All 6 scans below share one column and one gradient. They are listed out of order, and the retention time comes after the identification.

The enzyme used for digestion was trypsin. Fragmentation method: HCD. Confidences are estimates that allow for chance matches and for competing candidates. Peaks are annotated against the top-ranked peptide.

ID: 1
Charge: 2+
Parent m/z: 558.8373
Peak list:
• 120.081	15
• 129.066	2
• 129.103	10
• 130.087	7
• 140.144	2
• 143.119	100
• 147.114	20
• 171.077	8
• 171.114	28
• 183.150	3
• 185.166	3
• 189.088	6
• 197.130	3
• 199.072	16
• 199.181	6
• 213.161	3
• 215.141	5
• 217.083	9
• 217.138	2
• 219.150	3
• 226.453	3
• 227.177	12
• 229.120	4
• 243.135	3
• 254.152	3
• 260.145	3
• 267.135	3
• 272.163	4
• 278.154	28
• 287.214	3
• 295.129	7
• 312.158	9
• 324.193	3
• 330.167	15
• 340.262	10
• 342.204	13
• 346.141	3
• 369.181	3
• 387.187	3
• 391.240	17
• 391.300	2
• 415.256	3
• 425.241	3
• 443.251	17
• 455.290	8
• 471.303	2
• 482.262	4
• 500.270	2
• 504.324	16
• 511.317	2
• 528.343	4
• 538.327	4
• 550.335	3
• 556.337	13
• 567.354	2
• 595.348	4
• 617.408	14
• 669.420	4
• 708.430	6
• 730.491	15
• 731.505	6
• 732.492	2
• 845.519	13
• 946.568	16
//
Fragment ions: 129.103 (y1-H2O), 130.087 (y1-NH3), 143.119 (a2), 147.114 (y1), 171.114 (b2), 189.088 (int(TD-CO)), 197.130 (int(LT-H2O)), 199.072 (int(TD-H2O)), 199.181 (int(LL-CO)), 215.141 (int(LT)), 217.083 (int(TD)), 227.177 (int(LL)), 229.120 (int(DL)), 254.152 (b3-H2O), 260.145 (y2-H2O), 272.163 (b3), 278.154 (y2), 312.158 (int(LTD-H2O)), 330.167 (int(LTD)), 340.262 (int(LLL)), 342.204 (int(DLL)), 369.181 (b4-H2O), 387.187 (b4), 391.240 (y3), 443.251 (int(LTDL)), 455.290 (int(DLLL)), 471.303 (int(LLIM)), 482.262 (b5-H2O), 500.270 (b5), 504.324 (y4), 595.348 (b6-H2O), 617.408 (y5), 708.430 (b7-H2O), 730.491 (y6), 845.519 (y7), 946.568 (y8)
Leading candidate: GLTDLLLIMK
Confidence in the match: confident, 99%
tR = 76.4 min

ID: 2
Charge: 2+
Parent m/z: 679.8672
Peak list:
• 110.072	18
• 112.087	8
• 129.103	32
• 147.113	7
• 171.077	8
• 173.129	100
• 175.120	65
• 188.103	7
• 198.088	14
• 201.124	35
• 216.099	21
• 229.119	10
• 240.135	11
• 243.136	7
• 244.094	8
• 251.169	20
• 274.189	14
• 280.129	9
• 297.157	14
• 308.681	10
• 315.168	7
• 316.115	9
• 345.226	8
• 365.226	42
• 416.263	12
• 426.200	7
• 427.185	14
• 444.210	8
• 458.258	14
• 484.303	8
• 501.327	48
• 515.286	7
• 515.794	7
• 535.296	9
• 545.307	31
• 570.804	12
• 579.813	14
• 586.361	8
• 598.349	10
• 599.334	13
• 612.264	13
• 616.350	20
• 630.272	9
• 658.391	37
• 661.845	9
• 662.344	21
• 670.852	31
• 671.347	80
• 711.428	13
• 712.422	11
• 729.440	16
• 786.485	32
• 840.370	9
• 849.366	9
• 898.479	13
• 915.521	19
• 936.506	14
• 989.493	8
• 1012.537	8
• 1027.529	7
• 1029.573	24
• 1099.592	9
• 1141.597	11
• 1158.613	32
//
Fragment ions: 112.087 (Imm-R-NH3), 173.129 (a2), 175.120 (y1), 201.124 (b2), 216.099 (int(EN-CO)), 243.136 (int(IE)), 244.094 (int(EN)), 416.263 (y3), 426.200 (b4-H2O), 427.185 (b4-NH3), 444.210 (b4), 515.286 (y8 2+), 545.307 (y4), 570.804 (y9-H2O 2+), 579.813 (y9 2+), 658.391 (y5), 786.485 (y6), 915.521 (y7), 1012.537 (y8-NH3), 1029.573 (y8), 1141.597 (y9-NH3), 1158.613 (y9)
Leading candidate: SIENEKIELQR
Confidence in the match: confident, 99%
tR = 22.5 min

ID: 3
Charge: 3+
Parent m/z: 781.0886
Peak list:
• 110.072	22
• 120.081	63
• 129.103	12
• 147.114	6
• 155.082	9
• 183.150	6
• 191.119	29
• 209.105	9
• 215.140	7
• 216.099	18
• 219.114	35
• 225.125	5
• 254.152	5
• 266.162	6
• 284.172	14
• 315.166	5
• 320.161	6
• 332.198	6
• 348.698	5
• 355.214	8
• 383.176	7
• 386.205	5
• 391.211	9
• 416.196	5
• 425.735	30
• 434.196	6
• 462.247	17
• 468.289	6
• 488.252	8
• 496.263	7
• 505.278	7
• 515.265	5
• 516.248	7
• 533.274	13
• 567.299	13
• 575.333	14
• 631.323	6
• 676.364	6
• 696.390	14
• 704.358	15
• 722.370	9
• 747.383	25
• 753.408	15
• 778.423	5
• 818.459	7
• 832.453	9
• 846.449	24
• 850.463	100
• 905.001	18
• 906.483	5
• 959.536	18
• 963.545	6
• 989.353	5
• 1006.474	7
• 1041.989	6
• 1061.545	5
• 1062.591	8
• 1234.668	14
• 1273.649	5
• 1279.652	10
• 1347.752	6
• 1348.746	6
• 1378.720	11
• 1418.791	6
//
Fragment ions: 110.072 (Imm-H), 120.081 (Imm-F), 129.103 (y1-H2O), 147.114 (y1), 155.082 (int(PG)), 191.119 (a2), 209.105 (int(HA)), 216.099 (int(TN)), 219.114 (b2), 254.152 (int(VPG)), 266.162 (y2-H2O), 284.172 (y2), 315.166 (int(TNV)), 320.161 (b3), 348.698 (y6 2+), 355.214 (y3), 383.176 (int(PGPM)), 386.205 (int(ATNV)), 391.211 (int(PGVH)), 416.196 (b4-H2O), 425.735 (y8 2+), 462.247 (b9 2+), 496.263 (int(PGPML)), 505.278 (a5), 515.265 (b5-H2O), 516.248 (b5-NH3), 533.274 (b5), 567.299 (int(PGPMLA)), 575.333 (int(PGVHAI)), 631.323 (b13-H2O 2+), 696.390 (y6), 753.408 (y7), 778.423 (y15 2+), 850.463 (y8), 905.001 (y18 2+), 963.545 (y9), 1234.668 (y12), 1279.652 (b13), 1347.752 (y13), 1348.746 (y13 13C), 1378.720 (b14), 1418.791 (y14)
Leading candidate: FATNVPGVHAIGDVIPGPMLAHK
Confidence in the match: confident, 99%
tR = 53.8 min

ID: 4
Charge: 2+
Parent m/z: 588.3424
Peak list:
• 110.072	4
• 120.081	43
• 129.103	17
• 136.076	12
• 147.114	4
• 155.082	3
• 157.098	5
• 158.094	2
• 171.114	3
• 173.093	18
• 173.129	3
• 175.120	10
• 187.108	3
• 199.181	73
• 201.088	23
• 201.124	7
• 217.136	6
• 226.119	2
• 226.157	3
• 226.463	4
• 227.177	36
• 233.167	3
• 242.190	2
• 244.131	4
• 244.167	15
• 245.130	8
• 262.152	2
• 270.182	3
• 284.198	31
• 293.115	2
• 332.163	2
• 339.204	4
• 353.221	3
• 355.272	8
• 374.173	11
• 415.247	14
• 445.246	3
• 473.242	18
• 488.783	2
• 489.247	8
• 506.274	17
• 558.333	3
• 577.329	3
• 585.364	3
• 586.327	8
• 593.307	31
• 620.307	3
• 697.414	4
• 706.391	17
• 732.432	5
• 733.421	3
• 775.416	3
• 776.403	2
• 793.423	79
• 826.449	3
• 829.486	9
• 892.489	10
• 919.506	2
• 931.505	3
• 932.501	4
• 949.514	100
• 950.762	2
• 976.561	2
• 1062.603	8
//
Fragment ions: 120.081 (Imm-F), 129.103 (int(GV-CO)), 157.098 (int(GV)), 158.094 (y1-NH3), 171.114 (int(LG)), 173.129 (int(SL-CO)), 175.120 (y1), 187.108 (int(VS)), 199.181 (a2), 201.124 (int(SL)), 217.136 (int(PF-CO)), 226.119 (int(GVS-H2O)), 227.177 (b2), 244.131 (int(GVS)), 245.130 (int(PF)), 262.152 (y2), 270.182 (int(LGV)), 284.198 (b3), 332.163 (int(SPF)), 445.246 (int(LSPF)), 489.247 (y4-NH3), 506.274 (y4), 593.307 (y5), 706.391 (y6), 775.416 (y7-H2O), 776.403 (y7-NH3), 793.423 (y7), 892.489 (y8), 931.505 (y9-H2O), 932.501 (y9-H2O 13C), 949.514 (y9), 1062.603 (y10)
Leading candidate: LLGVSLSPFSR
Confidence in the match: confident, 99%
tR = 59.7 min

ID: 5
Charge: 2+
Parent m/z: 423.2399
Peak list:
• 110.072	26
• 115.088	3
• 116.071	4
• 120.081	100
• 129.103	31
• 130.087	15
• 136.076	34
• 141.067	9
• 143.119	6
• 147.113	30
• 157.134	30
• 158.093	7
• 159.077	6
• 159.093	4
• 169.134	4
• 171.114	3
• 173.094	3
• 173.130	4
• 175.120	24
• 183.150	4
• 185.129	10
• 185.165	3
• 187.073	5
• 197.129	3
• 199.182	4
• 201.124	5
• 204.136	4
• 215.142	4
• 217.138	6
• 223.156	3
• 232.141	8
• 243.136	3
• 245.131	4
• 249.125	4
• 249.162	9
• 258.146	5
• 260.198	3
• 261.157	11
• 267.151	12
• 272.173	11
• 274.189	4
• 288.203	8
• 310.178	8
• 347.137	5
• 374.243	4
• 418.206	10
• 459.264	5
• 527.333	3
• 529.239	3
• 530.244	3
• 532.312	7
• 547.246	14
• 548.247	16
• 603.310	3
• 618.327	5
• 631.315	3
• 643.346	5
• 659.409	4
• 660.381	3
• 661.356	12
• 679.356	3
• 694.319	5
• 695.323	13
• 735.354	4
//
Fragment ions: 129.103 (y1-H2O), 130.087 (y1-NH3), 147.113 (y1), 157.134 (a2), 185.129 (b2), 204.136 (y2), 258.146 (y6-NH3 2+), 261.157 (y3), 374.243 (y4), 532.312 (y6), 643.346 (y7-H2O), 661.356 (y7)
Leading candidate: ALESALGGK
Confidence in the match: confident, 99%
tR = 20.0 min

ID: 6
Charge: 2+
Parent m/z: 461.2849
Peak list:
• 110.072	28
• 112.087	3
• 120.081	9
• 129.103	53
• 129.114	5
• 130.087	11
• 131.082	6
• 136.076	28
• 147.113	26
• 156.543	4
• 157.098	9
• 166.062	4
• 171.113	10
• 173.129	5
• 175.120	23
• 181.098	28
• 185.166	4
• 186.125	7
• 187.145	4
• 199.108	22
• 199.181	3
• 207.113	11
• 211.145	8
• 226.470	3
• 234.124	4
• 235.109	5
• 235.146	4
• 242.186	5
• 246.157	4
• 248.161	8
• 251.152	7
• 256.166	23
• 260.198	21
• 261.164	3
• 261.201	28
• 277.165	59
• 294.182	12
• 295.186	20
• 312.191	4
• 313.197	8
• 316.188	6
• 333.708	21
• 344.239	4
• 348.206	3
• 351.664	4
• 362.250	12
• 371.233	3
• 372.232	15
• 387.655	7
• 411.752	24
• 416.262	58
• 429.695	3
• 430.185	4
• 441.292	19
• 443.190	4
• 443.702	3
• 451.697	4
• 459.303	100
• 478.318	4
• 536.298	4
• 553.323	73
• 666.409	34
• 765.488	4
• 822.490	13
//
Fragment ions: 110.072 (Imm-H), 112.087 (Imm-R-NH3), 129.103 (a2), 129.114 (Imm-R), 157.098 (b2), 171.113 (int(GL)), 175.120 (y1), 246.157 (y2), 251.152 (int(IH)), 256.166 (b3), 277.165 (y5 2+), 333.708 (y6 2+), 411.752 (y8 2+), 416.262 (y4), 536.298 (y5-NH3), 553.323 (y5), 666.409 (y6), 822.490 (y8)
Leading candidate: VGVIHGLAR
Confidence in the match: confident, 99%
tR = 18.5 min